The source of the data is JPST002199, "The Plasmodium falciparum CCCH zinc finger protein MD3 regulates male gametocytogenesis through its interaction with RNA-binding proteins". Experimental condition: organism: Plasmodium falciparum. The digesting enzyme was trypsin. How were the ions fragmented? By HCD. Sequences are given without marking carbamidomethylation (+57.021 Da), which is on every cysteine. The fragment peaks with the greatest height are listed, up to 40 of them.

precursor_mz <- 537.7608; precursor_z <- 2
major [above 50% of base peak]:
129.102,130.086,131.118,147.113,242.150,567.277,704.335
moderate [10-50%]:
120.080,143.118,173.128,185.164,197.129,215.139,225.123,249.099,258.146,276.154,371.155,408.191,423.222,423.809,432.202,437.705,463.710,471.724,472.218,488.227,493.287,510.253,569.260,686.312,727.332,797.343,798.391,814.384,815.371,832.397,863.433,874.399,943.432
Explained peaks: 120.080 immonium F | 173.128 a2 | 432.202 y3 | 437.705 y7^2 | 488.227 y8^2 | 569.260 y4 | 727.332 y6 | 874.399 y7
Call: VTFSAHPCR
P(correct): 0.90
Next best: none in contention
Modified residues: only the fixed ones
Elemental formula: C46H71N15O13S
Mass error: -0.6 ppm
Bond coverage: 5 of 8
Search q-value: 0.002
Neutral mass: 1073.507 Da
Order not fixed by the main ion series: S4-A5, P7-R9